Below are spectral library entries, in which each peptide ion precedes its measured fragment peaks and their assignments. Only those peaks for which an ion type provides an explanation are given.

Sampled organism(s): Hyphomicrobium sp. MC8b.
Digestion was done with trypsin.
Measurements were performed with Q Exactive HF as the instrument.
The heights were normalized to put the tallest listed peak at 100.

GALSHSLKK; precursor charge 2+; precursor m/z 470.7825
<pre>
* (84.081,58) imm K-NH3
* (86.097,100) imm L/I
* (101.071,25) a2
* (101.108,3) imm K
* (110.072,61) imm H
* (129.066,15) b2
* (129.102,93) y1-H2O
* (130.086,33) y1-NH3
* (147.113,35) y1
* (173.129,8) int(LS-CO)
* (197.104,2) int(SH-CO)
* (201.124,7) int(LS)
* (207.089,2) int(SH-H2O)
* (225.099,27) int(SH)
* (242.151,7) b3
* (242.187,7) int(LK)
* (257.197,3) y2-H2O
* (275.208,7) y2
* (294.120,7) int(SHS-H2O)
* (306.694,6) y5++
* (312.132,12) int(SHS)
* (320.171,6) int(LSH-H2O)
* (329.220,2) int(SLK)
* (338.182,10) int(LSH)
* (350.213,5) y6++
* (388.292,2) y3
* (406.756,3) y7++
* (425.214,7) int(LSHS)
* (448.226,2) b5-H2O
* (466.280,3) int(HSLK)
* (475.323,12) y4
* (535.265,6) b6-H2O
* (594.377,2) y5-H2O
* (612.385,10) y5
* (648.345,3) b7-H2O
* (699.416,20) y6
* (812.489,6) y7
</pre>
Assignment confidence: near certain, 99%

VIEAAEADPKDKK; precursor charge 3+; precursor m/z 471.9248
<pre>
* (102.056,14) imm E
* (129.102,49) y1-H2O
* (130.086,12) y1-NH3
* (147.113,13) y1
* (185.165,100) a2
* (213.160,21) b2
* (254.113,9) int(EAA-H2O)
* (257.196,3) y2-H2O
* (272.124,21) int(EAA)
* (275.208,29) y2
* (298.103,3) int(EAD-H2O)
* (299.189,6) y5-H2O++
* (308.194,10) y5++
* (314.171,2) int(IEA)
* (316.113,3) int(EAD)
* (341.182,32) int(DPK)
* (372.222,6) y3-H2O
* (390.234,9) y3
* (456.209,2) int(DPKD)
* (469.277,25) int(PKDK)
* (518.328,7) y4
* (597.372,13) y5-H2O
* (615.382,74) y5
* (730.411,7) y6
* (801.444,10) y7
* (930.484,3) y8
* (1001.521,4) y9
</pre>
Assignment confidence: near certain, 99%

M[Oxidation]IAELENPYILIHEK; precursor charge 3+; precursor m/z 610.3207
<pre>
* (129.103,35) y1-H2O
* (130.086,5) y1-NH3
* (136.076,36) imm Y
* (147.113,16) y1
* (173.091,12) int(AE-CO)
* (197.128,21) b2-CH4SO
* (199.180,20) int(IL-CO)
* (201.088,31) int(AE)
* (215.139,14) int(EL-CO)
* (223.154,5) int(IH-CO)
* (227.176,5) int(IL)
* (233.131,100) a2
* (243.134,15) int(EL)
* (244.093,6) int(EN)
* (249.096,7) int(HE-H2O)
* (251.149,21) int(IH)
* (258.145,6) y2-H2O
* (261.124,46) b2
* (267.108,35) int(HE)
* (268.164,8) b3-CH4SO
* (276.155,14) y2
* (314.170,6) int(IAE)
* (332.167,24) b3
* (364.232,20) int(LIH)
* (374.206,19) int(PYI)
* (380.190,8) int(IHE)
* (390.238,6) int(YIL)
* (413.214,62) y3
* (461.205,16) b4
* (477.319,6) int(ILIH)
* (487.292,8) int(PYIL)
* (493.275,7) int(LIHE)
* (526.299,24) y4
* (556.285,8) b5-H2O
* (639.385,32) y5
* (703.332,5) b6
* (752.464,32) y6
* (817.370,15) b7
* (915.523,18) y7
* (1012.584,27) y8
</pre>
Assignment confidence: near certain, 99%

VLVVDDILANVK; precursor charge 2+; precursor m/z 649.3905
<pre>
* (129.103,6) y1-H2O
* (130.086,4) y1-NH3
* (147.113,9) y1
* (171.149,20) int(VV-CO)
* (185.165,98) a2
* (186.087,5) int(AN)
* (199.144,9) int(VV)
* (201.124,1) int(DI-CO)
* (213.160,100) b2
* (229.118,4) int(DI)
* (246.180,6) y2
* (285.155,3) int(ANV)
* (298.210,1) int(ILA)
* (299.172,6) int(LAN)
* (312.228,15) b3
* (314.173,1) int(VVD)
* (330.129,12) int(VDD)
* (342.201,3) int(DIL)
* (343.201,6) y3-NH3
* (344.146,13) int(DDI)
* (360.224,15) y3
* (398.240,2) int(LANV)
* (413.240,2) int(DILA)
* (414.236,2) y4-NH3
* (429.197,7) int(VVDD)
* (431.261,21) y4
* (443.214,8) int(VDDI)
* (457.228,10) int(DDIL)
* (544.345,15) y5
* (657.431,6) y6
* (772.458,8) y7
* (887.484,20) y8
* (986.551,20) y9
* (1085.621,12) y10
</pre>
Assignment confidence: near certain, 99%

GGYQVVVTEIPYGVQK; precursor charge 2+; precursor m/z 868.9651
<pre>
* (129.102,9) y1-H2O
* (136.076,72) imm Y
* (171.148,2) int(VV-CO)
* (193.096,5) int(GY-CO)
* (199.143,4) int(VV)
* (200.139,7) int(QV-CO)
* (221.092,5) int(GY)
* (228.135,8) int(QV)
* (231.096,4) int(TE)
* (233.128,6) int(PY-CO)
* (250.118,4) a3
* (257.160,10) y2-H2O
* (258.145,11) y2-NH3
* (261.124,2) int(PY)
* (275.171,13) y2
* (278.114,18) b3
* (292.129,27) int(YQ)
* (318.144,14) int(PYG)
* (327.202,2) int(QVV)
* (374.239,2) y3
* (406.172,19) b4
* (417.214,14) int(PYGV)
* (429.235,5) int(VVTE)
* (431.265,17) y4
* (443.249,4) int(VTEI)
* (477.244,7) a5
* (487.228,2) b5-H2O
* (488.215,6) b5-NH3
* (505.238,15) b5
* (545.272,12) int(PYGVQ)
* (576.314,5) a6
* (594.321,5) y5
* (604.305,9) b6
* (674.354,5) y6-NH3
* (691.377,100) y6
* (804.462,15) y7
* (933.501,6) y8
* (1034.551,16) y9
* (1133.626,18) y10
* (1232.685,12) y11
</pre>
Assignment confidence: near certain, 99%

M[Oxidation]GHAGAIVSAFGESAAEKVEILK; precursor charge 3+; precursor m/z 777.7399
<pre>
* (187.071,17) int(GE)
* (201.124,10) int(VE-CO)
* (205.097,14) int(FG)
* (213.161,8) int(IV)
* (229.118,8) int(VE)
* (260.196,36) y2
* (278.123,17) b3-CH4SO
* (334.139,9) int(FGE)
* (342.122,46) b3
* (342.201,9) int(VEI)
* (373.281,8) y3
* (377.188,9) b8++
* (411.699,53) b9-H2O++
* (413.159,17) b4
* (420.704,20) b9++
* (447.215,27) b10-H2O++
* (470.186,8) b5
* (477.219,25) b6-CH4SO
* (502.321,25) y4
* (541.215,45) b6
* (583.380,8) y5-H2O
* (590.301,24) b7-CH4SO
* (601.388,23) y5
* (626.305,17) a7
* (637.353,8) y12++
* (654.301,100) b7
* (729.488,22) y6
* (753.367,52) b8
* (822.392,42) b9-H2O
* (840.402,21) b9
* (847.441,16) b10-CH4SO
* (858.537,29) y7
* (893.426,37) b10-H2O
* (911.435,56) b10
* (929.564,41) y8
* (1000.608,31) y9
* (1058.497,17) b11
* (1087.637,40) y10
* (1216.655,15) y11
* (1273.702,60) y12
* (1420.748,17) y13
</pre>
Assignment confidence: near certain, 99%